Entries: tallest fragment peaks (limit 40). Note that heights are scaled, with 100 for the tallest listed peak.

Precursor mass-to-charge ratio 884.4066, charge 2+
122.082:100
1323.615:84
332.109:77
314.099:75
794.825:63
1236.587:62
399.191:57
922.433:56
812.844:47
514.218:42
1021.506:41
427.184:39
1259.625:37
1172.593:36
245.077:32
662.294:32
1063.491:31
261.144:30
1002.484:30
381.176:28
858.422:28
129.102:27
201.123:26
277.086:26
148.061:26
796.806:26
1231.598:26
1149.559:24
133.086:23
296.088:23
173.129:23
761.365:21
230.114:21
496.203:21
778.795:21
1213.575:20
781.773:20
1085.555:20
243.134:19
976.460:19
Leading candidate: EDSLSSQVRTQM[+15.9949]ELE
Estimated confidence: confident, 99%
Mass error: -0.3 ppm
Share of listed intensity explained: 60%
Bonds covered: 11 of 14
Taxon: Homo sapiens
Order not fixed by the main ion series: E1-D2, T10-Q11, M12-E13
Assigned peaks:
m/z 148.061: y1 +E
m/z 261.144: y2 +L
m/z 922.433: y7
m/z 1021.506: y8 +V
m/z 1149.559: y9 +Q
m/z 1236.587: y10 +S
m/z 1323.615: y11 +S
m/z 245.077: b2 +ED
m/z 332.109: b3 +S
m/z 1002.484: b9
m/z 1231.598: b11 +TQ
m/z 243.134: y2-H2O
m/z 1085.555: y9-CH4SO
m/z 1172.593: y10-CH4SO
m/z 1259.625: y11-CH4SO
m/z 314.099: b3-H2O
m/z 427.184: b4-H2O
m/z 514.218: b5-H2O
m/z 1213.575: b11-H2O
m/z 173.129: int(SL-CO)
m/z 201.123: int(SL)
m/z 230.114: int(TQ)
m/z 277.086: int(M[+15.9949]E)

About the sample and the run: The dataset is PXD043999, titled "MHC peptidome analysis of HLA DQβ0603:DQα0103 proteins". Origin (species): Homo sapiens. HLA class II DQB1*06:03:DQA1*01:03 proteins were purified from two EBV-transformed B cell lines and their bound peptides were identified by LC-MS/MS. The question is which HLA class I derived peptides are presented, in a line strongly reactive to a patient serum versus a weakly reactive one. HLA-DQ peptides eluted from purified protein, C18 cartridge cleanup (0.1% TFA wash, 50% acetonitrile elution), nanoLC C18 60 min gradient, Q Exactive data-dependent CID MS/MS, label free. Recorded for this sample: material: EBV-transformed B cell line, HLA-DQ peptidome. No enzymatic digestion preceded the measurement of these peptides. Spectra were acquired by HCD fragmentation; the instrument was Q Exactive.